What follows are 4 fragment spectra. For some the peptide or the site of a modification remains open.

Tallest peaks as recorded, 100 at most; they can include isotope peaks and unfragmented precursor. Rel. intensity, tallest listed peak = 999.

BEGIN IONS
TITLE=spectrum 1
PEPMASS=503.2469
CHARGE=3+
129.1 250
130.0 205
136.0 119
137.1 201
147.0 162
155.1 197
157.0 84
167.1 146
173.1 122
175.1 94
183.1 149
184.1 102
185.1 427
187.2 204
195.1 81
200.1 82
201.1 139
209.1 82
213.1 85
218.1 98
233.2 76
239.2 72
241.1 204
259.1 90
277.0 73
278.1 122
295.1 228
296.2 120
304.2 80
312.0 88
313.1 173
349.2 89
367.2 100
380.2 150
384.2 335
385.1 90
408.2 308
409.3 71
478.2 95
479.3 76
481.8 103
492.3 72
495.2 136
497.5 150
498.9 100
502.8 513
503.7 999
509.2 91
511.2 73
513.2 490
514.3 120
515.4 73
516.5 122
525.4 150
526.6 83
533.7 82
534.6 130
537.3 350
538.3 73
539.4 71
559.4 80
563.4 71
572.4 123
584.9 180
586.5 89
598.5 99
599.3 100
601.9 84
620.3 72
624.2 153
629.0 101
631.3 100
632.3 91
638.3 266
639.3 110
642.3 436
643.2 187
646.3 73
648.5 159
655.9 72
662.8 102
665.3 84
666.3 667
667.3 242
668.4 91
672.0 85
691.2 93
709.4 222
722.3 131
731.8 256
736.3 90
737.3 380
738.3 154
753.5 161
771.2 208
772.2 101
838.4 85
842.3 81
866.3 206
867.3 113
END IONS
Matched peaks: 167.1 is y1-H2O, 185.1 is y1, 278.1 is b2-NH3, 295.1 is b2, 313.1 is y2, 367.2 is y3-NH3, 380.2 is a3, 384.2 is y3, 385.1 is y3 13C, 408.2 is b3, 409.3 is b3 13C, 495.2 is y4-H2O, 513.2 is y4, 514.3 is y4 13C, 537.3 is b4, 538.3 is b4 13C, 598.5 is b10 2+ or y10-H2O 2+, 624.2 is y5-H2O, 642.3 is y5, 643.2 is y5 13C, 666.3 is b5, 667.3 is b5 13C, 737.3 is b6, 738.3 is b6 13C, 771.2 is y6, 772.2 is y6 13C, 842.3 is y7, 866.3 is b7, 867.3 is b7 13C
Best match: R[Label:13C(6)15N(4)]QLEEAEEEAQR[Label:13C(6)15N(4)] 0.99
Mods: a heavy SILAC label on R1 and a heavy SILAC label on R12
Intensity explained: 40%
Measured neutral mass: 1506.719 Da
Stretches of unproven order: R1-Q2

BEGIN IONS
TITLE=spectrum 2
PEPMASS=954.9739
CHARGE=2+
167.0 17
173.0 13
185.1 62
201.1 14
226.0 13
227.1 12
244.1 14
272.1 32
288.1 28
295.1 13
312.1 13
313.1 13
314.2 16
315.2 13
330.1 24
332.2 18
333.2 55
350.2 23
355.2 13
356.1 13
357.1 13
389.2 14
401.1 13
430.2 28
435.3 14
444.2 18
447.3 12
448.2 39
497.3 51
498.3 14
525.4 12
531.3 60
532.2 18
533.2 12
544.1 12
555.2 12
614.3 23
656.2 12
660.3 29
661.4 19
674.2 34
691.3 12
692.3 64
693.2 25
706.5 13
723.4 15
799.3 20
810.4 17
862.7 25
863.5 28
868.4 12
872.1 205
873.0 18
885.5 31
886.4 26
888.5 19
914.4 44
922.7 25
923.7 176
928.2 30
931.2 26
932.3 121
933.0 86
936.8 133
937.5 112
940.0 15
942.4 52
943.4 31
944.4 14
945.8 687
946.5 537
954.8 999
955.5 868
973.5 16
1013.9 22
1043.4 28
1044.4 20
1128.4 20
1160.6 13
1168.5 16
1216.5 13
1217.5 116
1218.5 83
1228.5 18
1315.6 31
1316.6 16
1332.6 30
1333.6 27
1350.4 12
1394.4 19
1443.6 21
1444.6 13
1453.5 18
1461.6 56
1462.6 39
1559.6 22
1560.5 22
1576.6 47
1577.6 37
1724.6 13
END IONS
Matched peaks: 167.0 is y1-H2O, 185.1 is y1, 333.2 is b2, 430.2 is b3-H2O, 448.2 is b3, 497.3 is y4, 498.3 is y4 13C, 674.2 is b5-H2O, 692.3 is b5, 693.2 is b5 13C, 723.4 is y6, 810.4 is y7, 872.1 is y14 2+, 945.8 is parent-H2O 2+, 973.5 is y8, 1168.5 is b9-H2O, 1217.5 is y10, 1218.5 is y10 13C, 1315.6 is y11-NH3, 1316.6 is y11-NH3 13C, 1332.6 is y11, 1333.6 is y11 13C, 1443.6 is y12-H2O, 1444.6 is y12-H2O 13C, 1461.6 is y12, 1462.6 is y12 13C, 1559.6 is y13-NH3, 1560.5 is y13-NH3 13C
Best match: R[Label:13C(6)15N(4)]R[Label:13C(6)15N(4)]DEDMLYSPELAQR[Label:13C(6)15N(4)] 0.99
Mods: a heavy SILAC label on R1, a heavy SILAC label on R2 and a heavy SILAC label on R15
Intensity explained: 30%
Measured neutral mass: 1907.933 Da
Stretches of unproven order: M6-L7, P10-E11, L12-Q14

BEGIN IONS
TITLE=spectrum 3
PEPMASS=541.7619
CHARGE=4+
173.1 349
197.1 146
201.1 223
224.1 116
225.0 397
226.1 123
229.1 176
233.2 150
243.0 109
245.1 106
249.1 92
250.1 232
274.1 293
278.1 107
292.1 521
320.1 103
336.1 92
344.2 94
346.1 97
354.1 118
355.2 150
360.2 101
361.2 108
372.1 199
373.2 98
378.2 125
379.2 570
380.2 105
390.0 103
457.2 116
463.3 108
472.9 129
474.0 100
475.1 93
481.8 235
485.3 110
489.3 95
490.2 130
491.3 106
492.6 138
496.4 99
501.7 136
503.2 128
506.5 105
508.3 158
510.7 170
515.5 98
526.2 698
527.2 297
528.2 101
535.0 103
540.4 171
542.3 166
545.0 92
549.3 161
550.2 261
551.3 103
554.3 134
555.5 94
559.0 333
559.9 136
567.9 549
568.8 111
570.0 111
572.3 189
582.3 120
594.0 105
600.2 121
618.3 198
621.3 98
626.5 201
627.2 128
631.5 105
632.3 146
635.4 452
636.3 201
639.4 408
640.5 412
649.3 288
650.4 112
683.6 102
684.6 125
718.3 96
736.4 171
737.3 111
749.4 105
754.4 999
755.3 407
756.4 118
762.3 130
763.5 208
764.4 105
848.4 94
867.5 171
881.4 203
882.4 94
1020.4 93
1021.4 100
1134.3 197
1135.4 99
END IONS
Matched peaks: 173.1 is b2, 274.1 is y2-H2O, 292.1 is y2, 361.2 is y3-H2O, 379.2 is y3, 380.2 is y3 13C, 508.3 is y4-H2O, 510.7 is b9 2+, 526.2 is y4, 527.2 is y4 13C, 567.9 is b10 2+, 621.3 is y5-H2O, 639.4 is y5, 649.3 is b11 2+, 736.4 is y6-H2O, 754.4 is y6, 755.3 is y6 13C, 762.3 is b7, 763.5 is b13 2+, 867.5 is y7, 1020.4 is b9
Best match: GDSK[Label:13C(6)15N(2)]K[Label:13C(6)15N(2)]DDEENYLDLFSHK[Label:13C(6)15N(2)] 0.99
Mods: a heavy SILAC label on K4, a heavy SILAC label on K5 and a heavy SILAC label on K18
Intensity explained: 38%
Measured neutral mass: 2163.018 Da
Stretches of unproven order: G1-D2, S3-D7, H17-K18

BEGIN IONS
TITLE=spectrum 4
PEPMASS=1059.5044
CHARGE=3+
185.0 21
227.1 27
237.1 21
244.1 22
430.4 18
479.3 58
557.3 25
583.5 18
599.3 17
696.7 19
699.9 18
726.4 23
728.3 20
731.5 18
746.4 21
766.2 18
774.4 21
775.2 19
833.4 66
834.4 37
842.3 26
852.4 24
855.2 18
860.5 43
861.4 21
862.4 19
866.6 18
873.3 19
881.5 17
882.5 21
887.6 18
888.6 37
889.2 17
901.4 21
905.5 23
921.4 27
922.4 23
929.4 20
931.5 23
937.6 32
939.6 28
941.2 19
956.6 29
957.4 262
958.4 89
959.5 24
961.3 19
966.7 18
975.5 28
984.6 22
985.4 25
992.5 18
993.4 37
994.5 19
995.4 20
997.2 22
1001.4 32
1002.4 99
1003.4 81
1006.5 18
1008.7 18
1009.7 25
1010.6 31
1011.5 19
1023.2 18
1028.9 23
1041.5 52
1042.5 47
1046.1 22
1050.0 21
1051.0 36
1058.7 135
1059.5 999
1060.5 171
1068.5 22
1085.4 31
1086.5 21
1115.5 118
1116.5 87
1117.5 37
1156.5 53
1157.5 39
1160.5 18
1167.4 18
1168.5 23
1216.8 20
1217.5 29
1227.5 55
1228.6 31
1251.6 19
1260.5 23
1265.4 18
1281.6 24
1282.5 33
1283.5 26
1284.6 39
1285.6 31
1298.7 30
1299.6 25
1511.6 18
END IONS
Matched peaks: nothing assigned
Best match: unknown
Measured neutral mass: 3175.491 Da

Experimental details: Material from Homo sapiens was analysed. Instrument for these spectra: Orbitrap Fusion. Fragments were measured at unit resolution, so match them within 0.5 m/z.